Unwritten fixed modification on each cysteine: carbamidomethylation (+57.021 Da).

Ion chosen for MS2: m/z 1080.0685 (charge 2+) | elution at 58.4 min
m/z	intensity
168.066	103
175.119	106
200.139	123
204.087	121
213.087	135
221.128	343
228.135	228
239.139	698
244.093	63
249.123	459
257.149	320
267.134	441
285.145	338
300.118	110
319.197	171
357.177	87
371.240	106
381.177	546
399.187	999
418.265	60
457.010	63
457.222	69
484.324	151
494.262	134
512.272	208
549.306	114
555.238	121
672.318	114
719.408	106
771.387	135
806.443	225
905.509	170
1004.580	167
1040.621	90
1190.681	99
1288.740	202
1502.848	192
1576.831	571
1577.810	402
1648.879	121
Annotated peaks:
200.139 int(IN-CO)
213.087 int(PD)
228.135 int(IN)
257.149 a2
267.134 b2-H2O
285.145 b2
300.118 int(PDS)
319.197 y3
381.177 b3-H2O
399.187 b3
418.265 y4
494.262 b4-H2O
512.272 b4
549.306 y5
719.408 y7
806.443 y8
905.509 y9
1004.580 y10
1190.681 y12
1576.831 y16
Top hit: (+42.01)-EINLAPDSSSVVVSGLMVATK [high, 99%]
Elemental formula: C93H159N23O33S
Theoretical neutral mass: 2158.1191 Da
Mass error: +1.5 ppm
Cleavages seen: 12 of 20
Source protein: Fibronectin (FN1, P02751)
Order taken from the database: E1-I2, P6-S9, S10-V11, G15-L16, A19-K21

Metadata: The sample material stems from Homo sapiens. The digesting enzyme was trypsin. The data were collected using HCD fragmentation.